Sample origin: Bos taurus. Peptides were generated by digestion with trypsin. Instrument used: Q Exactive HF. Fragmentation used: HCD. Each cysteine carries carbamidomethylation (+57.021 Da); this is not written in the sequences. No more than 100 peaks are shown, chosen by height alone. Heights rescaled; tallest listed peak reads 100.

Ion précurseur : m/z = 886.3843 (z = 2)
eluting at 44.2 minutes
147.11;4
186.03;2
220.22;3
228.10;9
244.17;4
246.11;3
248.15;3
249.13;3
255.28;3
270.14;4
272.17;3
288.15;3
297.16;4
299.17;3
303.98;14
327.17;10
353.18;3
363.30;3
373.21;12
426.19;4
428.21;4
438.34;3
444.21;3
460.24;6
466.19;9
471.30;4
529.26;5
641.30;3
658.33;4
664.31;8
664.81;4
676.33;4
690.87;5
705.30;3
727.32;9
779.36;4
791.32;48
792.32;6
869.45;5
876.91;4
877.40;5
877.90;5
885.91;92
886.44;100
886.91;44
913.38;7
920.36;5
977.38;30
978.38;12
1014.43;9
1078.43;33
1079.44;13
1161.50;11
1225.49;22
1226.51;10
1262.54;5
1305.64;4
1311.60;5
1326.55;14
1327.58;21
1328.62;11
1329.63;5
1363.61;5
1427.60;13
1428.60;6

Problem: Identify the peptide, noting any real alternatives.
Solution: {"ASSVTTFTGEPN[Deamidated]M[Oxidation]CPR": "strong", "ASSVTTFTGEP[Oxidation]N[Deamidated]MCPR": "very weak"}

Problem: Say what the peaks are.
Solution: y2 +PR 272.17, y6 791.32, y7 +E 920.36, y8 +G 977.38, y9 +T 1078.43, y10 +F 1225.49, y11 +T 1326.55, y12 +T 1427.60, b3 +ASS 246.11, y6-CH4SO 727.32, y8-CH4SO 913.38, y9-CH4SO 1014.43, y10-CH4SO 1161.50, y12-H2O 2+ 705.30, b3-H2O 228.10, b4-H2O 327.17, b5-H2O 428.21, b6-H2O 529.26, b7-H2O 676.33, int(SVT) 288.15, y6 13C 792.32, y8 13C 978.38, y9 13C 1079.44, y12 13C 1428.60

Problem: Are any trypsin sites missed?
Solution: There are none.

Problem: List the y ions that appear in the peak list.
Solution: y2, y6, y7, y8, y9, y10, y11 and y12.